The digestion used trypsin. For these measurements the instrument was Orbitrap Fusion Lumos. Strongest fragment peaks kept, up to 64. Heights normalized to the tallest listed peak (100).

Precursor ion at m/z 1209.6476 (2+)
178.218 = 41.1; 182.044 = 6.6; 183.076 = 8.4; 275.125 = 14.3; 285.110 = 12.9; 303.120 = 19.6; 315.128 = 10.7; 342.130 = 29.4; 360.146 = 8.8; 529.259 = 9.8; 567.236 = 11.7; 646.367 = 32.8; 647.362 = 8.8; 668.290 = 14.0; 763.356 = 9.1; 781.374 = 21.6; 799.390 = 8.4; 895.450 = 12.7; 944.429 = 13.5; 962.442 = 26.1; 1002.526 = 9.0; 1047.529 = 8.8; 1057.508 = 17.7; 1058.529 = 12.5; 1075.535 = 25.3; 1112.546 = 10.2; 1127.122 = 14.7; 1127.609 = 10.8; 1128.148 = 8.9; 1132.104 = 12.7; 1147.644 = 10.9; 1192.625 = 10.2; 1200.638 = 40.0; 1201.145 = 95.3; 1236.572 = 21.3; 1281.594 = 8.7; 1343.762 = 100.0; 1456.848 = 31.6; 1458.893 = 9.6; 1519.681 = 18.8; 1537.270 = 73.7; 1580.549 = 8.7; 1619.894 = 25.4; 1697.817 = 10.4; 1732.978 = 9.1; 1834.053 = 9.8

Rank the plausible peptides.
1) [+27.9949]-HHGPQTLYLPVTLSSIPVFQR	0.85
2) anything else	0.15

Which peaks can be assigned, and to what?
646.367 (y5), 1147.644 (y10), 1343.762 (y12), 1456.848 (y13), 1619.894 (y14), 1732.978 (y15), 1834.053 (y16), 1127.122 (y20^2+), 303.120 (b2), 360.146 (b3), 799.390 (b7), 962.442 (b8), 1075.535 (b9), 285.110 (b2-H2O), 342.130 (b3-H2O), 567.236 (b5-H2O), 668.290 (b6-H2O), 781.374 (b7-H2O), 944.429 (b8-H2O), 1057.508 (b9-H2O), 275.125 (a2), 1047.529 (a9), 1200.638 (precursor-H2O^2+), 1201.145 (precursor-NH3^2+)

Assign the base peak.
The ion at m/z 1343.762 is y12, corresponding to the last 12 residues (PVTLSSIPVFQR), charge 1+.